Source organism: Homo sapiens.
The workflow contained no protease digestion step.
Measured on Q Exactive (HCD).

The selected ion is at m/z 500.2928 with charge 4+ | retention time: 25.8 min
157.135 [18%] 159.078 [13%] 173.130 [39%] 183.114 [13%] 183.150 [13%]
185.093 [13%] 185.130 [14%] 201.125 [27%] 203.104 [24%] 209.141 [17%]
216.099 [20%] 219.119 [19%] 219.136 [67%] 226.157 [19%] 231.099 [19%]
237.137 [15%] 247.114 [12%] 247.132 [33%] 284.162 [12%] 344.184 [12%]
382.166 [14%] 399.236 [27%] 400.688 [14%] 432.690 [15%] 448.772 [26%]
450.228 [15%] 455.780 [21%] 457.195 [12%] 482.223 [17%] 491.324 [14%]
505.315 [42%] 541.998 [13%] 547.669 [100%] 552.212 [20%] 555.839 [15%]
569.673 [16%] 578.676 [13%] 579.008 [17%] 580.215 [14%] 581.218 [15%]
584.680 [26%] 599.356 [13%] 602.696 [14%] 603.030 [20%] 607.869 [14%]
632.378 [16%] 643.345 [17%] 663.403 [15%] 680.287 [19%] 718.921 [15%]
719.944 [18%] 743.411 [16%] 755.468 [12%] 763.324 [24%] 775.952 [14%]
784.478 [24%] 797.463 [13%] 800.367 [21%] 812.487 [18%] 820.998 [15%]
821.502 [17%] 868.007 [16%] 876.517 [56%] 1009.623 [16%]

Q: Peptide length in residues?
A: A total of 19 residues.

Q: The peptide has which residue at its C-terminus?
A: It is glutamate (E).

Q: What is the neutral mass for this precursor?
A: Result 1997.142 Da; calc: (m/z − 1.00728) × 4.

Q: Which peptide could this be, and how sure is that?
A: LPQRKSSLVTSKLAGGQVE, probability 99%

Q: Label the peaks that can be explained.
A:
a2 183.150
y2 247.132
b7++ 399.236
b8++ 455.780
b9++ 505.315
b16+++ 541.998
b10++ 555.839
b17+++ 584.680
b11++ 599.356
b12++ 663.403
b13++ 719.944
b14++ 755.468
b7 797.463
b16++ 812.487
b17-NH3++ 868.007
b17++ 876.517
b9 1009.623

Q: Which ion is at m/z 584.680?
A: The peak at m/z 584.680 is assigned to b17+++, which represents the first 17 residues (LPQRKSSLVTSKLAGGQ), charge 3+.

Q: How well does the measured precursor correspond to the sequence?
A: +7.6 ppm, based on a calculated m/z of 500.2890.